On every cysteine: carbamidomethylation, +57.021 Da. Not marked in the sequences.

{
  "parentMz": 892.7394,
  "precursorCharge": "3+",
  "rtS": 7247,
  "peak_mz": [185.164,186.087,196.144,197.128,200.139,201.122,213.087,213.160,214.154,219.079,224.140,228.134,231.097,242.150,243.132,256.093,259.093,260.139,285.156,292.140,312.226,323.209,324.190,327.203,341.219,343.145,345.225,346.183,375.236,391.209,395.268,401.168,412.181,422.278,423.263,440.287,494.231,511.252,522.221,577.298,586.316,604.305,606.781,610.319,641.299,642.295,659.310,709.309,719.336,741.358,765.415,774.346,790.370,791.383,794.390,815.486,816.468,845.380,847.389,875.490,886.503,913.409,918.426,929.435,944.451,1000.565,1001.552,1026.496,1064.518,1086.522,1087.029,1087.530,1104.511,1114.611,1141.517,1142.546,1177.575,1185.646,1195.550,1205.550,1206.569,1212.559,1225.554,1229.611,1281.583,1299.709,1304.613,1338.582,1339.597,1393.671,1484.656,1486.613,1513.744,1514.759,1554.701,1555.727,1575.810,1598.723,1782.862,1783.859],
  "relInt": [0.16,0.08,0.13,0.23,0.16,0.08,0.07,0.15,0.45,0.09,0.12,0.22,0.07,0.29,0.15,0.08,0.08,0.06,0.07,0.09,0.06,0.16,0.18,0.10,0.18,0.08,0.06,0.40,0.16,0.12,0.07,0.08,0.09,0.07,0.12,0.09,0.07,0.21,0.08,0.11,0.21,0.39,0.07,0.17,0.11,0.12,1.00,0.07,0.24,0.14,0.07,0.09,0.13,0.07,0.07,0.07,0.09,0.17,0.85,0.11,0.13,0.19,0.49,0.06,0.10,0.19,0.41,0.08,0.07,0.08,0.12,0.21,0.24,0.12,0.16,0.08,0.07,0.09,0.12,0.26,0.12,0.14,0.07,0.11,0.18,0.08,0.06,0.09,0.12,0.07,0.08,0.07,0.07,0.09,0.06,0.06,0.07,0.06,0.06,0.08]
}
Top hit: VPDAQVMGDLDACVTWAGAN(+0.98)GGDLSR
Est. probability: 99%
Elemental formula: C111H174N32O41S2; Monoisotopic mass: 2675.1956 Da; Precursor error: +0.3 ppm; Backbone bonds with an ion: 17 of 25; Protein match: Carboxymethylenebutenolidase (Dienelactone hydrolase) (Rmet_2622, Q1LK27); Residues: 134-159; Measured neutral mass: 2675.196 Da; Residues the ladder does not order: V1-P2, D3-Q5, G8-D9, G21-D23, L24-R26
Assigned peaks: b2 = 197.13, y3 = 375.24, internal GDLD = 401.17, internal PDAQ = 412.18, b5-17 = 494.23, b5 = 511.25, y6 = 604.31, b6 = 610.32, internal PDAQVM = 642.30, y7 = 719.34, b7 = 741.36, y8 = 790.37, y9 = 847.39, b9 = 913.41, y10 = 918.43, b10 = 1026.50, y11 = 1104.51, b11 = 1141.52, y12 = 1205.55, b12 = 1212.56, y13 = 1304.61, b15-18 = 1554.70

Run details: The sample originates from Cupriavidus metallidurans CH34. Recorded for this sample: medium: Tris-buffered mineral salt medium with sodium gluconate. Enzymatic digestion was performed using trypsin. Acquired on Orbitrap Exploris 480 with HCD.